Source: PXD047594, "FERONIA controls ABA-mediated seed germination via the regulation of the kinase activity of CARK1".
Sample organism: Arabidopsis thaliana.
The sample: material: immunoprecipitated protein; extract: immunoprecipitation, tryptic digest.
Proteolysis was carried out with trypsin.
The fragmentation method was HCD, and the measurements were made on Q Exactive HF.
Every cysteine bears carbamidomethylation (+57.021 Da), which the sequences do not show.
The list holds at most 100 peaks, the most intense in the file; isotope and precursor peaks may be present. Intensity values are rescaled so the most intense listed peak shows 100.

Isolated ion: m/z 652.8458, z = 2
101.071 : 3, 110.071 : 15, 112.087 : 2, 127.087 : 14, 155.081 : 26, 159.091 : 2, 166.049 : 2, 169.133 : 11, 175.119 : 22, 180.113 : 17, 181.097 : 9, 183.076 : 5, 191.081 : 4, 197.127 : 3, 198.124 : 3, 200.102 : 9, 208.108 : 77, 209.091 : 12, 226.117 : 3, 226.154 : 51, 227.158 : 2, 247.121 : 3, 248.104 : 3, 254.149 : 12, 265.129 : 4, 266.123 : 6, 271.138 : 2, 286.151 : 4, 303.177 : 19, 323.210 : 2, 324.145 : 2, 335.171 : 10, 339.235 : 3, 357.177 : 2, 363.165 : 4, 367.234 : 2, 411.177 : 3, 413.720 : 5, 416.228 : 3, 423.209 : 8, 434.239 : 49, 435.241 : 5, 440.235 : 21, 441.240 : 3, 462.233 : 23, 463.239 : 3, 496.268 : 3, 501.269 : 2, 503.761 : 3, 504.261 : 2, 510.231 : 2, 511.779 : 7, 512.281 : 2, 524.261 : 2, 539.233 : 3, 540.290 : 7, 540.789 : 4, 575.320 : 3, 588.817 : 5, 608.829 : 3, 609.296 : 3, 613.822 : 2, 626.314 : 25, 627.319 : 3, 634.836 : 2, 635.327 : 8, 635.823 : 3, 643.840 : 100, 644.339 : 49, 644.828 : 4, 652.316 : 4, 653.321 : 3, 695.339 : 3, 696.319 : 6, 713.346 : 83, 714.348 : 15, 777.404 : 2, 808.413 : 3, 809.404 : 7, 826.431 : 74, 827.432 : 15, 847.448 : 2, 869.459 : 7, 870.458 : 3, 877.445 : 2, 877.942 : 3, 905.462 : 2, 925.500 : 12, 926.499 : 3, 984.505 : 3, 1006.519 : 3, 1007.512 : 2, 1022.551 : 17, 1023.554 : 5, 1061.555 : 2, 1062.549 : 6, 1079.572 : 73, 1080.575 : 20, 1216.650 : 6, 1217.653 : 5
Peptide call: QPGPVLSWHQR - 0.99
Mods: none
Molecular formula: C59H89N19O15
Theoretical neutral mass: 1303.6786 Da
Intensity explained: 77%
Bond coverage: 10 of 10
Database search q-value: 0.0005
Organism: Arabidopsis thaliana
Precursor neutral mass: 1303.677 Da
Peptide ends: one end was not made by the enzyme
Stretches of unproven order: none
Annotated peaks: y1 +R 175.119, y2 +Q 303.177, y3 +H 440.235, y4 +W 626.314, y5 +S 713.346, y5++ 357.177, y6 +L 826.431, y6++ 413.720, y7 +V 925.500, y8 +P 1022.551, y8++ 511.779, y9 +G 1079.572, y9++ 540.290, y10++ +P 588.817, b2 +QP 226.117, y2-NH3 286.151, y3-NH3 423.209, y5-H2O 695.339, y5-NH3 696.319, y6-H2O 808.413, y6-NH3 809.404, y9-H2O 1061.555, y9-NH3 1062.549, b2-H2O 208.108, b2-NH3 209.091, b3-H2O 265.129, b4-NH3 363.165, b5-NH3 462.233, b6-NH3 575.320, b8-H2O 847.448, b9-H2O 984.505, a1 101.071, a2 198.124, p-H2O++ 643.840, int. PG-CO 127.087, int. PG 155.081, int. PV-CO 169.133, int. PV 197.127, int. GPV 254.149, int. HQ 266.123, int. WH 324.145, int. GPVL 367.234, int. SWH 411.177, int. LSWH 524.261, int. SWHQ 539.233, imm(H) 110.071, imm(R-NH3) 112.087, imm(W) 159.091, y3 isotope 441.240, b5-NH3 isotope 463.239, y8++ isotope 512.281, y9++ isotope 540.789, y4 isotope 627.319, p-H2O++ isotope 644.339, y5 isotope 714.348, y6 isotope 827.432, y7 isotope 926.499, y8 isotope 1023.554, y9 isotope 1080.575